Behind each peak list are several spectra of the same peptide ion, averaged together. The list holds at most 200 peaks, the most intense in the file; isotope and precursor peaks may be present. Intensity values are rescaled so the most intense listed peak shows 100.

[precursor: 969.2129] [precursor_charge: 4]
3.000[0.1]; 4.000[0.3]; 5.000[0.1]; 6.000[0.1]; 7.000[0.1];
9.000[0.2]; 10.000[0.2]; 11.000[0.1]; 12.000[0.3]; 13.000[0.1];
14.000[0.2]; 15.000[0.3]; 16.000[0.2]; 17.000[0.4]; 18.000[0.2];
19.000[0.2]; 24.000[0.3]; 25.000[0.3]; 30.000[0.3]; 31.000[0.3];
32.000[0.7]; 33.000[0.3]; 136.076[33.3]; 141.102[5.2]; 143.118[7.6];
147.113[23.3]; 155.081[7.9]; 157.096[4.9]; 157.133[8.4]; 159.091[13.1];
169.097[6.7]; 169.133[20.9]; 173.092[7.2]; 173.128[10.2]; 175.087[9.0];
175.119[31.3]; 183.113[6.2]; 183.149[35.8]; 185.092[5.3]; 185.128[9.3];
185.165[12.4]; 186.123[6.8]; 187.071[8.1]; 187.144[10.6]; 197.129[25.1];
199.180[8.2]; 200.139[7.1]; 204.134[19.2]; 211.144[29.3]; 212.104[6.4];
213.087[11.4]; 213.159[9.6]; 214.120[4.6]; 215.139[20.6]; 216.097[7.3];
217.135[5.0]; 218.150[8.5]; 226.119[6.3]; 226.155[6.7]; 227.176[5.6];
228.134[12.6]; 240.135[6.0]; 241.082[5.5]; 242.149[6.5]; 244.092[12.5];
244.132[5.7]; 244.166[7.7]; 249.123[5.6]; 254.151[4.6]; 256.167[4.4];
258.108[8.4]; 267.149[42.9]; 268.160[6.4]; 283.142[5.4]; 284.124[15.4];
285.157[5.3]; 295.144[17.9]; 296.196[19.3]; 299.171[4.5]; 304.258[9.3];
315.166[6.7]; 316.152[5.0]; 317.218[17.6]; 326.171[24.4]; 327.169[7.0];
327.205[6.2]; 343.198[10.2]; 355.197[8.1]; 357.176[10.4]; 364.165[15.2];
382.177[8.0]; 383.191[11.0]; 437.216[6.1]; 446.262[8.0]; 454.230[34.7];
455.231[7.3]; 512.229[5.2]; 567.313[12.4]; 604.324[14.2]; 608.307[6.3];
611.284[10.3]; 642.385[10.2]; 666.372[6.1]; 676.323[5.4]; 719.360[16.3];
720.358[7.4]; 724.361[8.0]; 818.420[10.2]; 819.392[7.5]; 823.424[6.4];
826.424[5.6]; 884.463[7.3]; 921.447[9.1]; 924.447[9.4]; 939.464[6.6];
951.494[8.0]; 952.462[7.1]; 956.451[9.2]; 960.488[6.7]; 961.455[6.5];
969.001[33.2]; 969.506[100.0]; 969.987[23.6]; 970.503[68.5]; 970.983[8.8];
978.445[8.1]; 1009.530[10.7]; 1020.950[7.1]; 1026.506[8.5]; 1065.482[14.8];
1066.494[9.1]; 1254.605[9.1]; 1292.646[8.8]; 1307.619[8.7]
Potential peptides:
- FFSIDGTKLPDAVEEAIEAEM(+15.99)EKEISC(+57.02)VDSAELGK	0.90
Calculated monoisotopic mass: 3872.8224 Da
Explained intensity: 26%
Backbone bonds with an ion: 16 of 34
Source protein: Phosphoglucosamine mutase (glmM, P31120)
Residues: 113-147
Species: Escherichia coli
Stretches of unproven order: I4-L9, P10-A12, V13-I17, A19-K23, E24-I25, S30-A31
What each peak is: y1 (147.113), y2-H2O (186.123), y2 (204.134), a2 (267.149), PDA internal (284.124), b2 (295.144), SID internal (316.152), y3 (317.218), LPD internal (326.171), LPD internal isotope (327.169), b3-H2O (364.165), b3 (382.177), PDAV internal (383.191), y4 (446.262), PDAVE internal (512.229), y6 (604.324), y7 (719.360), y7 isotope (720.358), y8 (818.420), y17-CH4SO++ (924.447), y17++ (956.451), y9 (978.445), b9 (1009.530), y18++ (1020.950), y10 (1065.482), y10 isotope (1066.494), b12 (1292.646), y12 (1307.619)

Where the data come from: The sample under study is from Escherichia coli. Fragmentation | HCD.